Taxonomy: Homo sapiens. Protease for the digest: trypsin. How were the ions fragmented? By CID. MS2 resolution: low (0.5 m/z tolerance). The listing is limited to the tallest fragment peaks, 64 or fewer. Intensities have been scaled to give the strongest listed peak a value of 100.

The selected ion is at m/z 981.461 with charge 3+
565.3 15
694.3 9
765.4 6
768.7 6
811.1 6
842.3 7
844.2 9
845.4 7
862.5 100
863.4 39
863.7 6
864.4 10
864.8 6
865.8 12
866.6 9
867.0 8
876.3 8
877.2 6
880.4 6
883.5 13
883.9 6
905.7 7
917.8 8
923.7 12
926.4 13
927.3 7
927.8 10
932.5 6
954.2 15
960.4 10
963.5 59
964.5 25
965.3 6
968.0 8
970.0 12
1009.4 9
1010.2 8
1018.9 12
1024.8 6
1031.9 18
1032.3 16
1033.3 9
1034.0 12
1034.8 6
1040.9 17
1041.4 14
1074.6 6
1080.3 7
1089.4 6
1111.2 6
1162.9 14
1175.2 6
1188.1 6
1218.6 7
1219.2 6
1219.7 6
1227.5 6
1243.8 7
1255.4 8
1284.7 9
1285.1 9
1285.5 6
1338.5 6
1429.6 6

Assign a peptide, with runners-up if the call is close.
M[Oxidation]QVDQEEPHVEEQQQQTPAENK[TMTpro]
Confidence in the match: 99%

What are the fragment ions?
565.3 is y2+ | 694.3 is y3+ | 765.4 is y4+ | 862.5 is y5+ or b14++ | 876.3 is b7+ | 877.2 is b7+ isotope | 926.4 is b15++ | 963.5 is y6+ | 964.5 is y6+ isotope | 1031.9 is b17-H2O++ | 1034.0 is y15++ | 1040.9 is b17++ | 1074.6 is y7-NH3+ | 1162.9 is y17++ | 1284.7 is y19++ | 1338.5 is b11+

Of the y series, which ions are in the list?
y2, y3, y4, y6, y15, y17 and y19.

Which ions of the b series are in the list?
b7, b11, b15 and b17.

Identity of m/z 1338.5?
At m/z 1338.5: b11+, corresponding to the first 11 residues (MQVDQEEPHVE), charge 1+.